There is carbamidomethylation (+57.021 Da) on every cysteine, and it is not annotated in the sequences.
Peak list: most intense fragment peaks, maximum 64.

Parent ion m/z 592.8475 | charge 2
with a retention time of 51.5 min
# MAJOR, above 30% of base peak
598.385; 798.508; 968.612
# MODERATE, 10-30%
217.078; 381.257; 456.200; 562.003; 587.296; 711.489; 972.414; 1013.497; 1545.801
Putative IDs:
  SEGLSLPVLAAK | 0.90
Mods: none
Share of listed intensity explained: 79%
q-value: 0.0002
From protein: Coiled-coil domain-containing protein 141 (Ccdc141, E9Q8Q6)
Location: 381-392
Neutral mass: 1183.680 Da
Order not shown by the fragments: S1-E2, G3-L4, P7-K12
Peaks accounted for:
217.078 b2
456.200 b5-H2O
587.296 b6
598.385 y6
711.489 y7
798.508 y8
968.612 y10

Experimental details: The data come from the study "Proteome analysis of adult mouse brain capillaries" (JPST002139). The biological source of the sample is Mus musculus. Sample details: time: adult. The proteins underwent trypsin digestion. Acquired on TripleTOF 5600.